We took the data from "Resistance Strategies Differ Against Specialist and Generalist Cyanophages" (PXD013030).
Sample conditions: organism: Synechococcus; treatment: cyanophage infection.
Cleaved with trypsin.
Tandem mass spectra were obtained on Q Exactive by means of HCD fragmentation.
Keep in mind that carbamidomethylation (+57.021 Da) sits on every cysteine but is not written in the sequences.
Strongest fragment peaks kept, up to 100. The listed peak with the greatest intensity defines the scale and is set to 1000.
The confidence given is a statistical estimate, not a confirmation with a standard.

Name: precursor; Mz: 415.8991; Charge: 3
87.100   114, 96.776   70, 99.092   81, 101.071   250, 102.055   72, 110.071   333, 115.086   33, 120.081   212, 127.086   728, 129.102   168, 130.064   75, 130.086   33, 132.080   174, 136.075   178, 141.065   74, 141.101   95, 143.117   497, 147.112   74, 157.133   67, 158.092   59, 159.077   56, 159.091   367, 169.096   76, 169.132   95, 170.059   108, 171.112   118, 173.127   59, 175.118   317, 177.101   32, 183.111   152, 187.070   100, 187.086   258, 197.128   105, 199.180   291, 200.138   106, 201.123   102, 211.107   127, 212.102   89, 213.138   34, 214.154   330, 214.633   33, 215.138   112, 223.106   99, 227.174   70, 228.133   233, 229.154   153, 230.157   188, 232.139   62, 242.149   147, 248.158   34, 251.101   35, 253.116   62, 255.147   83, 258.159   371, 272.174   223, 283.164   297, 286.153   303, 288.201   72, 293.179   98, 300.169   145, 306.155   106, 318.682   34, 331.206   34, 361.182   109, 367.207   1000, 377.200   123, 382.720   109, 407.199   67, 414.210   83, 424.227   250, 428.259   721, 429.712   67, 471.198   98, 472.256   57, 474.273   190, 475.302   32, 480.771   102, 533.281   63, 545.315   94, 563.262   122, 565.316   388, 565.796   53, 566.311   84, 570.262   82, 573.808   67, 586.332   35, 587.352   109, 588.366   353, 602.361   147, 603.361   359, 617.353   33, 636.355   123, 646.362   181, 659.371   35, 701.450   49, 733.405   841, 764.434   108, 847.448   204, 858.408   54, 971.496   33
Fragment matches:
110.071,immonium H
158.092,y1-NH3
159.091,immonium W
175.118,y1
214.633,y4^2
258.159,a2
283.164,y5^2
286.153,b2
306.155,internal PAH
318.682,y6^2
331.206,y3
367.207,y7^2
414.210,internal WLN
424.227,y8^2
428.259,y4
472.256,y9-NH3^2
480.771,y9^2
565.316,y5
573.808,y10^2
636.355,y6
733.405,y7
847.448,y8
Assignment: VWLNPAHPGVR
How sure: 99%
Chemical formula: C58H88N18O13
Monoisotopic mass: 1244.6778 Da
Backbone bonds with an ion: 9 of 10
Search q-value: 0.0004